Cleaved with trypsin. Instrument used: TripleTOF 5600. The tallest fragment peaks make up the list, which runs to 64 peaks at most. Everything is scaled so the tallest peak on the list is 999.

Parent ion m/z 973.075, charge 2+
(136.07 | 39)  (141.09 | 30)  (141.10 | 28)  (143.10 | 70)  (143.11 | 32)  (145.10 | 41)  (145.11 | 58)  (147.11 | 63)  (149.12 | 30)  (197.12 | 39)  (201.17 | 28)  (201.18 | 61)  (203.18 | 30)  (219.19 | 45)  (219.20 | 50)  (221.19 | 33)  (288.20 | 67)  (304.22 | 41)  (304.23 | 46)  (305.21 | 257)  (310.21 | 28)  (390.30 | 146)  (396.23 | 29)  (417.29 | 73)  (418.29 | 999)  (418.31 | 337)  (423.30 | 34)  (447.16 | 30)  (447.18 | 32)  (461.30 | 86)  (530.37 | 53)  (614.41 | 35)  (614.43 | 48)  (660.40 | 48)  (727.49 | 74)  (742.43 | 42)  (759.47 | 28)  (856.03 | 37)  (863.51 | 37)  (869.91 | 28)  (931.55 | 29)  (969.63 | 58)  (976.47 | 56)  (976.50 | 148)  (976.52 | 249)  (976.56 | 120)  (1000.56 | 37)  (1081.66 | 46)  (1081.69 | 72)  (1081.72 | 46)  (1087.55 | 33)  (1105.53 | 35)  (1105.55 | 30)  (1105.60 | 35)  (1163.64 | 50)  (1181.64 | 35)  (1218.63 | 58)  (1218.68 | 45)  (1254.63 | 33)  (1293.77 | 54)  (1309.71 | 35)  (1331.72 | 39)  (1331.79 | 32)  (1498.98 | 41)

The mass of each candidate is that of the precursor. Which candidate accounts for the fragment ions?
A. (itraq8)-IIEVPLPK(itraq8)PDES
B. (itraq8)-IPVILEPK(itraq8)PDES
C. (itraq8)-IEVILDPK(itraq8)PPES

Chosen: B ((itraq8)-IPVILEPK(itraq8)PDES).

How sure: near certain
Fragment matches: 310.21 internal PVI | 390.30 a1+ | 418.29 b1+ | 423.30 internal PVIL | 447.18 y4+ | 614.43 b3+ | 727.49 b4+ | 742.43 internal PK(itraq8)PD | 856.03 b10++ | 969.63 b6+ | 976.52 y6+ | 1087.55 y7-H2O+ | 1105.55 y7+ | 1218.63 y8+ | 1331.72 y9+ | 1498.98 b8+